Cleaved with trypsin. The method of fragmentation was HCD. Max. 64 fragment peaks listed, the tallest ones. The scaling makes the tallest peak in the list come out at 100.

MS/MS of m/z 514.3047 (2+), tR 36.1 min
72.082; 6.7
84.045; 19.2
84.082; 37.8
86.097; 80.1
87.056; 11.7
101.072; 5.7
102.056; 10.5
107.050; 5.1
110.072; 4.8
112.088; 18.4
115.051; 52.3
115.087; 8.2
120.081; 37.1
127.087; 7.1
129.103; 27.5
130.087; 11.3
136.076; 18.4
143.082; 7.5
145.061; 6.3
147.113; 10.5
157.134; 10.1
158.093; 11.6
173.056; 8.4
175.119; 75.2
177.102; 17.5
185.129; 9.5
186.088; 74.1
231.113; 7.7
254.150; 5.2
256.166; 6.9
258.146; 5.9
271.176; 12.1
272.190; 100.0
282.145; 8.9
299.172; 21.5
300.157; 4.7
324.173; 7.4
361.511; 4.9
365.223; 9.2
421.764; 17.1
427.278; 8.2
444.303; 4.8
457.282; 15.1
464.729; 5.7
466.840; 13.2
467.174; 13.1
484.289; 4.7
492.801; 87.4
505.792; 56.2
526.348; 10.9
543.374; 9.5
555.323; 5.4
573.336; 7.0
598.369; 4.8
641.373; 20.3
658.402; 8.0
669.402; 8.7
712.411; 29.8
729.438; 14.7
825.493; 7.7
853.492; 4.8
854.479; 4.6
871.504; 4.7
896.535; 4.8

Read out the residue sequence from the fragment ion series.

Converting the precursor at m/z 514.3047 (2+) to neutral mass gives 1026.595 Da.

y series, read from the C-terminus, starting from water plus a proton (19.018):
y1 175.119: +156.101 = R
y3 444.303: +269.184 = a gap that fits L/I + R (order open)
y4 543.374: +99.071 = V
y5 658.402: +115.028 = D
y6 729.438: +71.036 = A
Remainder from the last y ion to MH+: 298.16 = unidentified residues

The b-ion series, read from the N-terminus, with a start of 1.007 (one proton):
b? 115.051: +114.044 = tentatively N, or G + G
b? 186.088: +71.037 = A
b? 299.172: +113.084 = L/I
b? 853.492: +554.320 = unidentified residues
The last b ion falls 156.10 short of MH+ minus water, which corresponds to R

Putting the steps together: <gap 114.044>ALADV<gap 269.184>R. This is not a full sequence. Each L may be isoleucine.

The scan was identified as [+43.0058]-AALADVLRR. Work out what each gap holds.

114.044 Da is [+43.0058]-A, whose residues add up to 114.043.
269.184 Da is LR, whose residues add up to 269.185.
The peptide's calculated mass is 1026.593 Da.

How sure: 99%
Assignments:
ion	m/z
Imm-V	72.082
Imm-L/I	86.097
a1	87.056
Imm-R-17	112.088
b1	115.051
int. AL-28	157.134
a2	158.093
y1	175.119
int. AL	185.129
b2	186.088
int. ALA	256.166
a3	271.176
y4(2+)	272.190
b3	299.172
int. LAD	300.157
y6(2+)	365.223
y7(2+)	421.764
y3-17	427.278
y3	444.303
y8(2+)	457.282
int. DVLR	484.289
parent-17(2+)	505.792
y4-17	526.348
y4	543.374
y5-17	641.373
y5	658.402
y6-17	712.411
y6	729.438
y7-17	825.493
b8	853.492
y8-17	896.535